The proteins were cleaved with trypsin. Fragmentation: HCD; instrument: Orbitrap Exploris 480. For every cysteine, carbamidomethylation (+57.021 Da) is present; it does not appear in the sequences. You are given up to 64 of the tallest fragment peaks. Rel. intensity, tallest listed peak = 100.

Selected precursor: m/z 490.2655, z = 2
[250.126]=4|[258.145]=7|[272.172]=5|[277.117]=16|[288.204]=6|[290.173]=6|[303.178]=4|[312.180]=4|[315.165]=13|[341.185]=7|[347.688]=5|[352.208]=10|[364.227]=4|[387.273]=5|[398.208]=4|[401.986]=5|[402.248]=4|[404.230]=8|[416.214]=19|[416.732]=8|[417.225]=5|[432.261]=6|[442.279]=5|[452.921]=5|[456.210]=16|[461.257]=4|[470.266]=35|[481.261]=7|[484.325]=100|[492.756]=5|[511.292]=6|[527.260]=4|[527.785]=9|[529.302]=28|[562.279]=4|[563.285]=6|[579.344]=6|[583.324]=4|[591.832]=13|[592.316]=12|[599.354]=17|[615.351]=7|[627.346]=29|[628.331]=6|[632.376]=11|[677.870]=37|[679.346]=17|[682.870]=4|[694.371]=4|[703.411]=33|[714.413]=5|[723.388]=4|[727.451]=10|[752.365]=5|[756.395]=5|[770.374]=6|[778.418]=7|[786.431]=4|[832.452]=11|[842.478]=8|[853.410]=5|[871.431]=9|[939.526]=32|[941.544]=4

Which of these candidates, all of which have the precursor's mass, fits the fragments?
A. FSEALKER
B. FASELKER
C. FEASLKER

C, i.e. FEASLKER.

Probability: 95%
Annotation: 432.261 y3 | 632.376 y5 | 703.411 y6 | 352.208 y6²⁺ | 832.452 y7 | 416.732 y7²⁺ | 277.117 b2 | 615.351 y5-NH3 | 481.261 prec-H2O²⁺